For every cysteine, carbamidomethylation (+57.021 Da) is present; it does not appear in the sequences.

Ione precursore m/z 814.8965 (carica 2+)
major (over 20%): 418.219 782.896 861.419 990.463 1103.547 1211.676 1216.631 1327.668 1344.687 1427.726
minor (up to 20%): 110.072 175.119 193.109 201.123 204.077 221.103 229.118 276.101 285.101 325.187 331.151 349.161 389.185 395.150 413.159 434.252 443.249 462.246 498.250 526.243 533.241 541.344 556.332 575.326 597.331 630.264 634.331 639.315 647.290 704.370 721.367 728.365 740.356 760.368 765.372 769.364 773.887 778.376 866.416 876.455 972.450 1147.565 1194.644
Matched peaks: 1344.687 y11+ | 1103.547 y9+ | 1427.726 y12-CH4SO+ | 1216.631 y10+ | 990.463 y8+ | 782.896 parent-CH4SO++ | 1327.668 y11-NH3+ | 418.219 y3+ | 861.419 y7+ | 972.450 y8-H2O+ | 285.101 b2+ | 221.103 b2-CH4SO+ | 647.290 y5+ | 760.368 y6+ | 462.246 b4-CH4SO+ | 1147.565 b10-CH4SO+ | 526.243 b4+ | 349.161 b3-CH4SO+ | 389.185 int. M[Oxidation]QI | 110.072 immonium H | 413.159 b3+ | 630.264 y5-NH3+ | 704.370 b6-CH4SO+ | 175.119 y1+ | 575.326 b5-CH4SO+ | 498.250 a4+ | 395.150 b3-H2O+ | 276.101 int. M[Oxidation]Q | 533.241 y4+
First choice: HM[Oxidation]QIIETINDGWR, very strong, 99%
Chemical formula: C70H109N21O22S
Theoretical neutral mass: 1627.7777 Da
Error: +0.5 ppm
Bond coverage: 10 of 12

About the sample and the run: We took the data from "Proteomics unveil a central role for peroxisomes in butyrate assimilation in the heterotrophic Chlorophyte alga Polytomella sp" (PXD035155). The sample comes from Polytomella sp. SAG 198.80. Sample details: strain: SAG 198.80; material: cells; medium: HBP medium with butyrate (1 gC/L); time: exponential growth phase. The enzyme used for digestion was trypsin. Measured on Q Exactive HF.